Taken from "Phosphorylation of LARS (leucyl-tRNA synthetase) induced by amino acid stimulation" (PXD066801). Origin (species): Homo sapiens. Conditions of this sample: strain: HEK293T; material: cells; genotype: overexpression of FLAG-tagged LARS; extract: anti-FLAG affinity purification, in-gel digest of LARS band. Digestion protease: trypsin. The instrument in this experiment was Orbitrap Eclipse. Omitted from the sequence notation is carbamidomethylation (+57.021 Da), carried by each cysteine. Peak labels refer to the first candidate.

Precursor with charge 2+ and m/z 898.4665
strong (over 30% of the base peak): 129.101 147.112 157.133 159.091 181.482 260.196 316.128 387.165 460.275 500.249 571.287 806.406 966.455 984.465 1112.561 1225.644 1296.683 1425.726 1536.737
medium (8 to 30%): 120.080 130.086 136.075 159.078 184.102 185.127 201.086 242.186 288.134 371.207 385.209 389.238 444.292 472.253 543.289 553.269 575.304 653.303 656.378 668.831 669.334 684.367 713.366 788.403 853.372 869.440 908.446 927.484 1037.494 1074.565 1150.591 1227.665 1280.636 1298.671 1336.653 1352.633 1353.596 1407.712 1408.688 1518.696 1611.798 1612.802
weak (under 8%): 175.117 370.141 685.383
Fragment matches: {"y1": 147.11, "y2": 260.20, "y3": 389.24, "y4": 460.28, "y5": 575.30, "y7": 869.44, "y8": 984.47, "y9": 1112.56, "y10": 1225.64, "y11": 1296.68, "y12": 1425.73, "y12^2": 713.37, "y13": 1611.80, "y13^2": 806.41, "b2": 185.13, "b3": 371.21, "b4": 500.25, "b5": 571.29, "b6": 684.37, "b8": 927.48, "b9": 1074.57, "b11": 1336.65, "b11^2": 668.83, "b13": 1536.74, "y1-18": 129.10, "y1-17": 130.09, "y2-18": 242.19, "y8-18": 966.46, "y12-17": 1408.69, "b5-18": 553.27, "a2": 157.13, "a4": 472.25, "a5": 543.29, "a6": 656.38, "int(EA)": 201.09, "int(WE-28)": 288.13, "int(WE)": 316.13, "int(WEA)": 387.17, "Imm-F": 120.08, "Imm-W": 159.09, "b11^2 M+1": 669.33, "y13 M+1": 1612.80}
Matches:
* AIWEAIKDFFDAEIK | confident
Formula: C86H126N18O24; Matched intensity: 83%; Bond coverage: 13 of 14; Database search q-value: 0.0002; Organism: Homo sapiens; Residues whose order the peaks leave open: A1-I2